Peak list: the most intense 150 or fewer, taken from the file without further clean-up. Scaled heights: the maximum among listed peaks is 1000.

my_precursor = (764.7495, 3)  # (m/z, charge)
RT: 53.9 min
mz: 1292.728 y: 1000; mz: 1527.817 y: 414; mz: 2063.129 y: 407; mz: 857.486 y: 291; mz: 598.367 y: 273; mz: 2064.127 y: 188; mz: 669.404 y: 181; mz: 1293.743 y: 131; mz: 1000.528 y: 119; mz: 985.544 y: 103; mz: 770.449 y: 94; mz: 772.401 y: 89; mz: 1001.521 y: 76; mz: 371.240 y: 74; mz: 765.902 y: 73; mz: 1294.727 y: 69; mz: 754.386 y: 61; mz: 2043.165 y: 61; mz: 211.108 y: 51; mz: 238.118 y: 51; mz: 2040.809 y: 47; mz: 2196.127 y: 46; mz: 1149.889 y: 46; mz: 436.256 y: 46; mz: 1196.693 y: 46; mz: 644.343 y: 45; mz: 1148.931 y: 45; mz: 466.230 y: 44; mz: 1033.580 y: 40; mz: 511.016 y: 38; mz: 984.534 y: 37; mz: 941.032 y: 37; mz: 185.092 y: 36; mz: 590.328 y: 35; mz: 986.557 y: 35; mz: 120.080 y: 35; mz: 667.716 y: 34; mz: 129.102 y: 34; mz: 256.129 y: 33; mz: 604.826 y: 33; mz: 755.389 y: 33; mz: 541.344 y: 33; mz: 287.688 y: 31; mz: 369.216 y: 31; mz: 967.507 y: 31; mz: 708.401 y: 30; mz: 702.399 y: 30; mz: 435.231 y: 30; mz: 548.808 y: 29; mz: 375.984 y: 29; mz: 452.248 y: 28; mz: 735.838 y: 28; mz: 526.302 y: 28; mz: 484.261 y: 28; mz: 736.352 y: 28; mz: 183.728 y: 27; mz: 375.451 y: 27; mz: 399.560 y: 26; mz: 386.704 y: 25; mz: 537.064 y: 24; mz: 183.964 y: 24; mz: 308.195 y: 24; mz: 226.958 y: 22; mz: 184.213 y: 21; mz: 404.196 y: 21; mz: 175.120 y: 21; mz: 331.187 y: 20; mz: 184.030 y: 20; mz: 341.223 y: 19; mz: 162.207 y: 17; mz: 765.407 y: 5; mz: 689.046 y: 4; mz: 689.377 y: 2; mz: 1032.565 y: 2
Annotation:
y1	175.120
y3	371.240
y5	541.344
y6	598.367
y7	669.404
y8	770.449
y9	857.486
y10	985.544
y13	1292.728
y20 2+	1032.565
b9	1000.528
b2-H2O	211.108
b5-H2O	466.230
int. PS	185.092
int. PSA-H2O	238.118
int. PSA	256.129
int. PPI	308.195
int. PSAL	369.216
int. M(ox)KQ	404.196
int. QPPI	436.256
int. PSALM(ox)K	644.343
Best candidate: (ac)-SVPSALM(ox)KQPPIQSTAGAVPVR (good, 90%)
Intensity explained: 48%
Bond coverage: 10 of 21
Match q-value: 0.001
Protein match: Microfibrillar-associated protein 1 (MFAP1, P55081)
Protein positions: 2-23
Residues the ladder does not order: S1-V2, P3-Q9, P10-I12, A18-V19, P20-V21

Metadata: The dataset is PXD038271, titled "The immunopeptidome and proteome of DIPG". The sample was taken from Homo sapiens. Recorded for this sample: strain: SU-DIPG35; material: cultured cells; health: diffuse intrinsic pontine glioma; medium: tumor stem medium; extract: HLA-A2 peptide pull-down (BB7.2); method: Q Exactive Plus, nanoLC-MS/MS DDA. The spectra come from peptides that were not subjected to protease digestion.